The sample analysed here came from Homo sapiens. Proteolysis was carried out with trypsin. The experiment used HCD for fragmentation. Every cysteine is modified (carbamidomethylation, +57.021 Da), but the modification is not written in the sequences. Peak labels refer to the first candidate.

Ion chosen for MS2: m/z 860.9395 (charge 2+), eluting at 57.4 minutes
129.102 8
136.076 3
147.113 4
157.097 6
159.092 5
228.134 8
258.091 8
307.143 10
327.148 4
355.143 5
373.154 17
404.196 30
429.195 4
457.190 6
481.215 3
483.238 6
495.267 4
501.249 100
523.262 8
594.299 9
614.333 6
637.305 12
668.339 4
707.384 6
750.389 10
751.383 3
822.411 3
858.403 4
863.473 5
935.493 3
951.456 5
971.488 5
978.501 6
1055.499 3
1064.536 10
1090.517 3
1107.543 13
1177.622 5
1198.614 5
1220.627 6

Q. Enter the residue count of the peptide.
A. Residue count: 15.

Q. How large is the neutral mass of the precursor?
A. The expression (m/z − 1.00728) × 2 evaluates to 1719.864 Da.

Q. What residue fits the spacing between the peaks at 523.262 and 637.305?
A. Observed difference: 114.043. Matching residue: asparagine (N). Residue mass: 114.043.

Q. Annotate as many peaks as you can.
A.
m/z 129.10: a1
m/z 147.11: y1
m/z 157.10: b1
m/z 228.13: b2
m/z 258.09: internal PC
m/z 307.14: y2
m/z 355.14: internal PPC
m/z 404.20: y3
m/z 483.24: y4-H2O
m/z 495.27: a5
m/z 501.25: y4
m/z 523.26: b5
m/z 614.33: y5
m/z 637.31: b6
m/z 668.34: y11++
m/z 750.39: b7
m/z 858.40: y7
m/z 863.47: b8
m/z 971.49: y8
m/z 978.50: b9
m/z 1090.52: b10-NH3
m/z 1107.54: b10
m/z 1198.61: y10
m/z 1220.63: b11

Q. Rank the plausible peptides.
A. [Carbamyl]-IATGHNIIDELPPCK
ID confidence: almost certain
Also possible: none